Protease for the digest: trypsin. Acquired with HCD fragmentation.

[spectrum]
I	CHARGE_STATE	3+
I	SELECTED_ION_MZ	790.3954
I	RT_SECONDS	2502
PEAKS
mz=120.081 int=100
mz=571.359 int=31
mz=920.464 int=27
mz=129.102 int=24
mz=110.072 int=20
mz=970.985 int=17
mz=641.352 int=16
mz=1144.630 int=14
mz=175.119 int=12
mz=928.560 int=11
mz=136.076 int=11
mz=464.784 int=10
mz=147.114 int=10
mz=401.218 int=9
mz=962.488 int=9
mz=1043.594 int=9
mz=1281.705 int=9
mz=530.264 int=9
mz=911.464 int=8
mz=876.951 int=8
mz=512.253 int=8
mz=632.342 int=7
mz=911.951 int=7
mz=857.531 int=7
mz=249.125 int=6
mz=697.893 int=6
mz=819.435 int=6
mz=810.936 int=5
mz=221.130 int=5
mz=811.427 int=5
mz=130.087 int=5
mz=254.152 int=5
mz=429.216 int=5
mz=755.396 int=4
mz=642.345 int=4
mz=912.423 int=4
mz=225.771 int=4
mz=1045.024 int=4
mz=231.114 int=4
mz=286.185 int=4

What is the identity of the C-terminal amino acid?
Residue: arginine (R).

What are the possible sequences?
(pyro)-QGLFTSDQDLHTDAGTKPVVTR [near certain, 99%]

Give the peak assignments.
| m/z | ion |
|---|---|
| 175.119 | y1 |
| 571.359 | y5 |
| 286.185 | y5^2+ |
| 857.531 | y8 |
| 928.560 | y9 |
| 464.784 | y9^2+ |
| 1043.594 | y10 |
| 1144.630 | y11 |
| 1281.705 | y12 |
| 641.352 | y12^2+ |
| 697.893 | y13^2+ |
| 755.396 | y14^2+ |
| 819.435 | y15^2+ |
| 876.951 | y16^2+ |
| 920.464 | y17^2+ |
| 970.985 | y18^2+ |
| 429.216 | b4 |
| 530.264 | b5 |
| 632.342 | y12-H2O^2+ |
| 810.936 | y15-NH3^2+ |
| 911.464 | y17-H2O^2+ |
| 911.951 | y17-NH3^2+ |
| 962.488 | y18-NH3^2+ |
| 512.253 | b5-H2O |
| 254.152 | a3 |
| 401.218 | a4 |
| 221.130 | int. FT-CO |
| 231.114 | int. FT-H2O |
| 249.125 | int. FT |
| 110.072 | immonium H |
| 120.081 | immonium F |

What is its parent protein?
Peroxidase (CFC21_038425, A0A9R1FDA1), residues 320 to 341 (shared; other genes: 1).

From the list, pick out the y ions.
y1, y5, y8, y9, y10, y11, y12, y13, y14, y15, y16, y17 and y18.

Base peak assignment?
m/z 120.081 corresponds to immonium F, i.e. the immonium ion of phenylalanine.